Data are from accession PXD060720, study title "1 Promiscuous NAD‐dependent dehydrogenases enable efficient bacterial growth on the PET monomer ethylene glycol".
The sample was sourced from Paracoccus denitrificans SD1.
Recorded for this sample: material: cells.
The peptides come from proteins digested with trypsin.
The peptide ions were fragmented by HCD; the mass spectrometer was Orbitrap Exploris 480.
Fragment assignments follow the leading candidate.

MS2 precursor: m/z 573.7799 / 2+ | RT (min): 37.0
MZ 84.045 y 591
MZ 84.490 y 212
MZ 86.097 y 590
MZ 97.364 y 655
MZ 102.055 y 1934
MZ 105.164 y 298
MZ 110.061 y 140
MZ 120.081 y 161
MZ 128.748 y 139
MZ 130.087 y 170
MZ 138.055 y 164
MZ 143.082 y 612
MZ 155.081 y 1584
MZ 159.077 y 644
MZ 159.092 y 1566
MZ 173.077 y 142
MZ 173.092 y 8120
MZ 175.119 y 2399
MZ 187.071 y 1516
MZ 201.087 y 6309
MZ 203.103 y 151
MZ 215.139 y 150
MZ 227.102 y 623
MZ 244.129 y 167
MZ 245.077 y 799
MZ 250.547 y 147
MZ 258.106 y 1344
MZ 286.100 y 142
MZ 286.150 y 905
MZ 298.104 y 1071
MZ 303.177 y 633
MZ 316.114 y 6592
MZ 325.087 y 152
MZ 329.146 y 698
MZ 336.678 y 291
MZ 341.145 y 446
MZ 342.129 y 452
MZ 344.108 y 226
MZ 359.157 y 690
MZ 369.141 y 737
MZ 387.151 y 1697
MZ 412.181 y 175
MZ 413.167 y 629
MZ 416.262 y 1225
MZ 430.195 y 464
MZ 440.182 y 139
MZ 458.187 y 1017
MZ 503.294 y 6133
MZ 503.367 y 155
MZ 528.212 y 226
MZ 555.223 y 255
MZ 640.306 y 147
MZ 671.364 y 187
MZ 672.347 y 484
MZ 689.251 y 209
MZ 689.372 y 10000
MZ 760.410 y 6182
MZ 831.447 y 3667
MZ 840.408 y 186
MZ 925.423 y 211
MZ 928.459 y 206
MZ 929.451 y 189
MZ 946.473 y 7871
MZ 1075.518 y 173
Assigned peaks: y1 +R at 175.12 | y2 +Q at 303.18 | y3 +L at 416.26 | y4 +S at 503.29 | y5 +W at 689.37 | y6 +A at 760.41 | y7 +A at 831.45 | y8 +D at 946.47 | y9 +E at 1075.52 | b2 +AE at 201.09 | b3 +D at 316.11 | b4 +A at 387.15 | b5 +A at 458.19 | y2-NH3 at 286.15 | y5-H2O at 671.36 | y5-NH3 at 672.35 | y5-NH3++ at 336.68 | y8-H2O at 928.46 | y8-NH3 at 929.45 | b3-H2O at 298.10 | b4-H2O at 369.14 | b5-H2O at 440.18 | a2 at 173.09 | a4 at 359.16 | a5 at 430.20 | int AA at 143.08 | int DA-CO at 159.08 | int DA at 187.07 | int ED at 245.08 | imm E-H2O at 84.05 | imm L/I at 86.10 | imm E at 102.06 | imm W at 159.09
Possible peptides:
#1 AEDAAWSLQR, confident
PTMs: none | Theoretical neutral mass: 1145.5465 Da | Share of listed intensity explained: 88% | Protein: Extracellular solute-binding protein, family 5 (Pden_1248, A1B1F9)